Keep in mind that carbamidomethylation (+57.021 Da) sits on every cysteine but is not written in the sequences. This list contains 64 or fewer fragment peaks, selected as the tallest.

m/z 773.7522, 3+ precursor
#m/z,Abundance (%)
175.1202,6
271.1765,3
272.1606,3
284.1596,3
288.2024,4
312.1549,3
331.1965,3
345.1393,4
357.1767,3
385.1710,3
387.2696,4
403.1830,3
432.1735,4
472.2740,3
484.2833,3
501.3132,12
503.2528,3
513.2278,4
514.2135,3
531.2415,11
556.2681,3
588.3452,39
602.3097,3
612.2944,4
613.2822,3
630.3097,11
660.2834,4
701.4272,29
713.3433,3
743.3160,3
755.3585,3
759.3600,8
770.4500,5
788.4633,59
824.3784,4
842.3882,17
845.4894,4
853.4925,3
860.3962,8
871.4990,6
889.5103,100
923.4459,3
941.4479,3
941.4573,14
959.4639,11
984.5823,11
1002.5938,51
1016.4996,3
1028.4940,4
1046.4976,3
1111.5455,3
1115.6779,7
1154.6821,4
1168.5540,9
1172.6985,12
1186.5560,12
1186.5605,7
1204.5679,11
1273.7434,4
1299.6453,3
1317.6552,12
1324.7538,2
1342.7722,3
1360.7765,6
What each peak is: 175.1202: y1; 288.2024: y2; 387.2696: y3; 501.3132: y4; 588.3452: y5; 701.4272: y6; 788.4633: y7; 889.5103: y8; 1002.5938: y9; 1115.6779: y10; 1172.6985: y11; 1273.7434: y12; 1360.7765: y13; 403.1830: b4; 531.2415: b5; 630.3097: b6; 759.3600: b7; 860.3962: b8; 959.4639: b9; 1046.4976: b10; 1204.5679: b12; 1317.6552: b13; 271.1765: y2-NH3; 484.2833: y4-NH3; 770.4500: y7-H2O; 871.4990: y8-H2O; 984.5823: y9-H2O; 1154.6821: y11-H2O; 1342.7722: y13-H2O; 385.1710: b4-H2O; 513.2278: b5-H2O; 514.2135: b5-NH3; 612.2944: b6-H2O; 613.2822: b6-NH3; 842.3882: b8-H2O; 941.4573: b9-H2O; 1028.4940: b10-H2O; 1186.5605: b12-H2O; 1299.6453: b13-H2O; 602.3097: a6; 272.1606: int TGI; 345.1393: int SEQ; 357.1767: int EQV; 432.1735: int SSEQ
Proposed sequence: VSSEQVETVSTGILTSLSNVLR (0.99)
PTMs: none
Elemental formula: C98H171N27O37
Mass error: +0.8 ppm
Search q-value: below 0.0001
Order not shown by the fragments: V1-E4

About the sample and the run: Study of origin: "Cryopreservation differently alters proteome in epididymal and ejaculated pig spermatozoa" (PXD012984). The origin of the sample is Sus scrofa domesticus. Recorded for this sample: material: spermatozoa. Peptides were produced with trypsin as the protease. The instrument in this experiment was TripleTOF 5600.